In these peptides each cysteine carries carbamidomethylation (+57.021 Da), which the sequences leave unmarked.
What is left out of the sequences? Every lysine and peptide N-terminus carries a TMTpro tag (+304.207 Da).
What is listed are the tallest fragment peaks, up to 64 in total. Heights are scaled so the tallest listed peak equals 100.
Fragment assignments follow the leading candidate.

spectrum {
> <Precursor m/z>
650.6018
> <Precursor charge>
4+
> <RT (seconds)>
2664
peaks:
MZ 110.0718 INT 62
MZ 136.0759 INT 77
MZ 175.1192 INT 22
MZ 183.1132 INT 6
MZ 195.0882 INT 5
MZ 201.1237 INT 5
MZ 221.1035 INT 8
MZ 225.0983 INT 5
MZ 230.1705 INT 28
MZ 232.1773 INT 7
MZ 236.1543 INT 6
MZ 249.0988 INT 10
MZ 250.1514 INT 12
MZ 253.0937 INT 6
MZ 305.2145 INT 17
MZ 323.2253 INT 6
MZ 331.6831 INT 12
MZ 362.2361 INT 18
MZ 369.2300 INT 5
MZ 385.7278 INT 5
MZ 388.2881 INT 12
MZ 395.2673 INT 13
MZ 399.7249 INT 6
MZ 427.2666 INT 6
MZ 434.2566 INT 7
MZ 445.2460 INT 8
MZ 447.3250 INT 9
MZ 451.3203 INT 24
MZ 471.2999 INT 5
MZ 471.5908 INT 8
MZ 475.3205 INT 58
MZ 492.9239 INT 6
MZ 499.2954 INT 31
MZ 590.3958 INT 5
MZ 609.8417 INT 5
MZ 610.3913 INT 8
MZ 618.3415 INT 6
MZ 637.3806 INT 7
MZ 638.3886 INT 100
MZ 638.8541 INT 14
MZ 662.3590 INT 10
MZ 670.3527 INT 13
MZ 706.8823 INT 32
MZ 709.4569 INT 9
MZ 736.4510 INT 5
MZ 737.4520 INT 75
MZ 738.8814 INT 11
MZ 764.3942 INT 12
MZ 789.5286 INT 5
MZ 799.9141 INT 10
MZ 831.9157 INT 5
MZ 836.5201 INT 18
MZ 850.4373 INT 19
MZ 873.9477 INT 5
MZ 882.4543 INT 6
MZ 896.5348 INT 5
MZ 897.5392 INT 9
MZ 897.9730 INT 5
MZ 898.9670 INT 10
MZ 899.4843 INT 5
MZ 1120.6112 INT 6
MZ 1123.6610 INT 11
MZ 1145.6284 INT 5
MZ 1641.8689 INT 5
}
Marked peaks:
175.1192,y1+
427.2666,y4++
670.3527,y9++
738.8814,y10++
492.9239,y10+++
831.9157,y12++
362.2361,b1+
475.3205,b2+
638.3886,b3+
737.4520,b4+
836.5201,b5+
590.3958,y2-NH3+
789.5286,y4-CH4SO+
395.2673,y4-CH4SO++
706.8823,y10-CH4SO++
799.9141,y12-CH4SO++
447.3250,a2+
610.3913,a3+
709.4569,a4+
183.1132,int. VT-H2O
195.0882,int. HG
201.1237,int. VT
225.0983,int. DH-CO
253.0937,int. DH
110.0718,imm(H)
136.0759,imm(Y)
305.2145,tag ion
What it could be:
- GIYVVTADHGNAEDM[+15.9949]VKR, 0.99
Error: +2.3 ppm; Explained intensity: 64%; Cleavages seen: 10 of 17; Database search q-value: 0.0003; Neutral mass: 2598.378 Da; Stretches of unproven order: A7-D8, G10-D14, M15-K17

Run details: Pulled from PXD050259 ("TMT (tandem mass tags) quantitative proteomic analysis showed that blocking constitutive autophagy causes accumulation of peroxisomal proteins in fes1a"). Sample origin: Arabidopsis thaliana. Experimental condition: material: seedlings; medium: MS solid medium. The proteins had been digested by trypsin. Tandem mass spectra were obtained on Q Exactive HF by means of HCD fragmentation.